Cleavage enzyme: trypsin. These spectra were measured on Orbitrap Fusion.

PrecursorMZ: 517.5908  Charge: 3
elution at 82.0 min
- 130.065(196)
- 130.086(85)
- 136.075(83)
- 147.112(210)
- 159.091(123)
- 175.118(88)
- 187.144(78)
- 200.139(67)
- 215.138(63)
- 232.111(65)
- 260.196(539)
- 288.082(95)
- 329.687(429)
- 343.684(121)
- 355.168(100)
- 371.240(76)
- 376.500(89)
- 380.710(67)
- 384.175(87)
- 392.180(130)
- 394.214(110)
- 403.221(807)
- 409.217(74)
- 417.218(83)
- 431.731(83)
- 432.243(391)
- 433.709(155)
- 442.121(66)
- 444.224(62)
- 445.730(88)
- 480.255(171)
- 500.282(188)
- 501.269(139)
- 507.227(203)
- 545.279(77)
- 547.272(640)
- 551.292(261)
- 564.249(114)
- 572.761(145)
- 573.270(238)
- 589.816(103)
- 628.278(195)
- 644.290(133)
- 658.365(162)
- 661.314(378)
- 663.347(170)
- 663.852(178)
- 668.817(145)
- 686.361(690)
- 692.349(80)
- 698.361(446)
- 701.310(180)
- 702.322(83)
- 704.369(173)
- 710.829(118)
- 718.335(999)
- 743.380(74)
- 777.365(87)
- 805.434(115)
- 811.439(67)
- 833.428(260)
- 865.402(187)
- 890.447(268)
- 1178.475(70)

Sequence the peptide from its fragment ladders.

Precursor: m/z 517.5908; charge: 3+; neutral mass: 1549.751 Da.

The y ladder begins at 19.018 (water plus a proton) and is read from the C-terminus:
y1 147.112: +128.094 = K
y2 260.196: +113.084 = L/I
y4 432.243: +172.047 = perhaps D + G (order unknown)
y5 547.272: +115.029 = tentatively D
y6 661.314: +114.042 = N
y7 718.335: +57.021 = G
y8 865.402: +147.067 = F
From the end of the y ladder to the whole peptide (MH+): 685.36 = a stretch that the mass alone does not identify

b series | from N-terminus | start H+ (1.007):
b2 215.138: +214.131 = perhaps L/I + T (order unknown)
b3 371.240: +156.102 = R
b4 500.282: +129.042 = E
b5 686.361: +186.079 = W
b6 833.428: +147.067 = F
b7 890.447: +57.019 = G

From these steps alone: [gap 214.131]REWFGN[gap 115.029][gap 172.047]LK. Any L could be I.

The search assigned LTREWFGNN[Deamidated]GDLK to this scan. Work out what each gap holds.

214.131: LT, 214.132 by calculation
115.029: N[Deamidated], 115.027 by calculation
172.047: GD, 172.048 by calculation
Peptide mass: 1549.753 Da (calculated).

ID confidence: 99%
Assigned peaks: y1-NH3 = 130.086; y1 = 147.112; immonium W = 159.091; a2 = 187.144; b2 = 215.138; y2 = 260.196; int N[Deamidated]GD = 288.082; b5(2+) = 343.684; b3 = 371.240; b6(2+) = 417.218; y4 = 432.243; b7(2+) = 445.730; b4 = 500.282; y5 = 547.272; y6-NH3 = 644.290; a5 = 658.365; y6 = 661.314; y11(2+) = 668.817; b5 = 686.361; y7-NH3 = 701.310; y12-NH3(2+) = 710.829; y7 = 718.335; a6 = 805.434; b6 = 833.428; y8 = 865.402; b7 = 890.447